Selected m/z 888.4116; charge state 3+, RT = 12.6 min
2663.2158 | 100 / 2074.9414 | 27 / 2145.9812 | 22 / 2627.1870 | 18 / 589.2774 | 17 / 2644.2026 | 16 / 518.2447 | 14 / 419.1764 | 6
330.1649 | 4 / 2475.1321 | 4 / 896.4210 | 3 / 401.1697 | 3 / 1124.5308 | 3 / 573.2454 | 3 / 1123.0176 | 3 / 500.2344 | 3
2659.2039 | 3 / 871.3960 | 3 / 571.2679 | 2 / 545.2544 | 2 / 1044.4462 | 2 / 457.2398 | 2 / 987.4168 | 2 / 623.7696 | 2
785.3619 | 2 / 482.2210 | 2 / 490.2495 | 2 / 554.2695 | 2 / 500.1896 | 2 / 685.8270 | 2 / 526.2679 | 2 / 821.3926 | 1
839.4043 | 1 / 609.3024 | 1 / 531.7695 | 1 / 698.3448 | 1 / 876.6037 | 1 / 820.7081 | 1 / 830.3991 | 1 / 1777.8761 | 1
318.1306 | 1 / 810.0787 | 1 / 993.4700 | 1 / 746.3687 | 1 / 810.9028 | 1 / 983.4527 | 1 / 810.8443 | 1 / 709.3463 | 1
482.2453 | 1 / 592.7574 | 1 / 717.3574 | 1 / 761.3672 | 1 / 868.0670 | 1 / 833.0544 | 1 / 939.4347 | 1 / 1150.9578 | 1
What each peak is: 698.34 (y6); 785.36 (y7 +S); 987.42 (y9 +DS); 1044.45 (y10 +G); 573.25 (y11++ +T); 623.77 (y12++ +T); 2074.94 (y19); 2145.98 (y20 +A); 1123.02 (y21++ +V); 2475.13 (y23 +TE); 419.18 (b4); 518.24 (b5 +V); 589.28 (b6 +A); 709.35 (b13++); 896.42 (b17++); 983.45 (b19++ +SS); 401.17 (b4-H2O); 500.23 (b5-H2O); 571.27 (b6-H2O); 1124.53 (b11-NH3); 830.40 (b16-NH3++); 490.25 (a5); 2663.22 (p); 318.13 (int STE); 330.16 (int TEV)
Proposed peptide: TSTEVAPTEKPEFTTGDSSYETSAK - 0.90
Modified residues: none | Theoretical neutral mass: 2662.2134 Da | Precursor error: -0.1 ppm | Matched intensity: 76% | Bonds covered: 11 of 24 | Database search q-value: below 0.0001 | From protein: Uncharacterized protein (Amuc_0460, B2UNI6) | Location: 127-151

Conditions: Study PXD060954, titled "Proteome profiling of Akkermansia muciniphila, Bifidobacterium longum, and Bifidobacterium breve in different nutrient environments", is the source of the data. Sample: Akkermansia muciniphila ATCC BAA-835. The sample: strain: ATCC BAA-835; treatment: monoculture; medium: BHI base medium; material: cell pellet; time: 24 h. Digested with trypsin. Instrument: timsTOF Pro.